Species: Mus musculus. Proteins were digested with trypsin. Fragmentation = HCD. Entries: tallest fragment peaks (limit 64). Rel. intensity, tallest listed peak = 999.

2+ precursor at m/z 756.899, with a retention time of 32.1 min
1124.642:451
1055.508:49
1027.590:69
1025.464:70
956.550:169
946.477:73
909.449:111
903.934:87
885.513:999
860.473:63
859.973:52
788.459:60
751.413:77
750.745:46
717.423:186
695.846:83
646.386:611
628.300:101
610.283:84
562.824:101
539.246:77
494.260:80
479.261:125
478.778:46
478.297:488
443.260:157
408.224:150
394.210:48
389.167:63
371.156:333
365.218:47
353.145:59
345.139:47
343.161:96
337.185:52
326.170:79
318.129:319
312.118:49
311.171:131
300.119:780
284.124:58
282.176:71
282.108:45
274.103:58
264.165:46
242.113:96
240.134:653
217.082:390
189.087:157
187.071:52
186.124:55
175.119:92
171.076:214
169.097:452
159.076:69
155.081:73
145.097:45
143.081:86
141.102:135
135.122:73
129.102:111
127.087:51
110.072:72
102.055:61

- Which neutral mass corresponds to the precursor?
  (m/z − 1.00728) × 2 = 1511.783 Da.

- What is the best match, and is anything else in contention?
  1. SETAPAAPAAPAPVEK(+6.02) (90%)

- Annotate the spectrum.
  102.055 → imm. E
135.122 → y(1)-H2O+
141.102 → internal AP-CO
143.081 → internal AA
169.097 → internal AP
189.087 → a(2)+
217.082 → b(2)+
240.134 → internal APA
264.165 → y(2)-H2O+
282.176 → y(2)+
300.119 → b(3)-H2O+
311.171 → internal APAA
318.129 → b(3)+
326.170 → internal PVE
337.185 → internal PAAP
365.218 → internal PAPV
371.156 → b(4)-H2O+
389.167 → b(4)+
408.224 → internal PAAPA
443.260 → y(9)++
478.297 → y(4)+
478.778 → y(10)++
479.261 → internal PAAPAA
494.260 → internal PAPVE
539.246 → b(6)-H2O+
562.824 → y(12)++
610.283 → b(7)-H2O+
628.300 → b(7)+
646.386 → y(6)+
717.423 → y(7)+
788.459 → y(8)+
885.513 → y(9)+
956.550 → y(10)+
1027.590 → y(11)+
1124.642 → y(12)+

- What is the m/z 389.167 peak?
  m/z 389.167 is due to b(4)+, that is, the first 4 residues (SETA), charge 1+.

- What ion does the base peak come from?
  The peak at m/z 885.513 belongs to y(9)+, i.e. the last 9 residues (PAAPAPVEK), charge 1+.

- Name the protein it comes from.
  Histone H1.3 (H1-3, P43277), residues 2 to 17.

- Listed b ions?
  b2, b3, b4 and b7.